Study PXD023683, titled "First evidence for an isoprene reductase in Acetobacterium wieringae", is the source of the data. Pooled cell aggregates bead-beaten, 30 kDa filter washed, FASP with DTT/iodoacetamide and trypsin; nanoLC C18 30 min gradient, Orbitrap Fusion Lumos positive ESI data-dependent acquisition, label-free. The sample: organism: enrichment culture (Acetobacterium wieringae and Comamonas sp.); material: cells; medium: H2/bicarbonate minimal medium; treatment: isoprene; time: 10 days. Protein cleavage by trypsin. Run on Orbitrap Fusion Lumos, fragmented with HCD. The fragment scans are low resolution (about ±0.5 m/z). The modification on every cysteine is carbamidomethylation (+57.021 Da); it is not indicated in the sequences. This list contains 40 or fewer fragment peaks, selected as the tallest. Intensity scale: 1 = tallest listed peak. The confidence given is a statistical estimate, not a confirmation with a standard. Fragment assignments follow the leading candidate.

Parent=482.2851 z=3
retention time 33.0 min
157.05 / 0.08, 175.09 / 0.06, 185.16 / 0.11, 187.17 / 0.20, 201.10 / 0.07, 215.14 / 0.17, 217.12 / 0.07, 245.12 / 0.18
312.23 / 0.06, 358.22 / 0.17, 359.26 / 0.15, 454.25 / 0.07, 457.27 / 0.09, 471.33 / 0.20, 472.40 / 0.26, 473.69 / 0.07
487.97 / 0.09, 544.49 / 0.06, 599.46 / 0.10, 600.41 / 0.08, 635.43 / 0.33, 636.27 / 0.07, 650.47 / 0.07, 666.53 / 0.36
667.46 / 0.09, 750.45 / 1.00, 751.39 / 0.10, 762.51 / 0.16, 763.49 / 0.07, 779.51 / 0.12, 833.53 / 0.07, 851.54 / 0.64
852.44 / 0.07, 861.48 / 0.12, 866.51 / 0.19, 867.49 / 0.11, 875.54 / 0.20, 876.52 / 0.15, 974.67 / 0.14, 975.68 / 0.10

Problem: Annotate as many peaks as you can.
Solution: y5 at 599.46, y6 +Y at 762.51, y7 +L at 875.54, y9^2+ +IV at 544.49, y11^2+ +DE at 666.53, b3 +IDE at 358.22, a2 at 201.10, y4 or b4 at 471.33, y8^2+ or b8^2+ at 487.97, y8 or b8 at 974.67, y6 M+1 at 763.49

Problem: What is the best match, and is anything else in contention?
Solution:
1) IDEIVLYKPLNK, probability 99%

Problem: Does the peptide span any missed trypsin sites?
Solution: Missed cleavages: none.

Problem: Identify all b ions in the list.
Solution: b3.

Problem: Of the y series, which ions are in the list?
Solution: y5, y6, y7, y9 and y11.